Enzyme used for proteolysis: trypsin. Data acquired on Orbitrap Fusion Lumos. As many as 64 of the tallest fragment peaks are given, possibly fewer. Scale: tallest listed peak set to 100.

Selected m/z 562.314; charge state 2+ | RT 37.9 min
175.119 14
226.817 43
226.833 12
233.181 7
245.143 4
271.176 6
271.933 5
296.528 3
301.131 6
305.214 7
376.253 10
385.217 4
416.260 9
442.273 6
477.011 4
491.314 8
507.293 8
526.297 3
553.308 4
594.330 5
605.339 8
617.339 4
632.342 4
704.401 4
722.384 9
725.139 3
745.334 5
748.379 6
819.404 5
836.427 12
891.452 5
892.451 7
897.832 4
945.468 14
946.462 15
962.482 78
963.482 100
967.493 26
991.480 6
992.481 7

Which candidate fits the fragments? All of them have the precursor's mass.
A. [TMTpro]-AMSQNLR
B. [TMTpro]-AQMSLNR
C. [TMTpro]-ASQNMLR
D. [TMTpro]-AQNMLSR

A

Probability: 99%
Ion assignments: 175.119: y1, 617.339: y5, 748.379: y6, 376.253: b1, 507.293: b2, 594.330: b3, 722.384: b4, 836.427: b5, 271.176: y2-NH3, 385.217: y3-NH3, 819.404: b5-NH3, 553.308: p-H2O++, 305.214: tag ion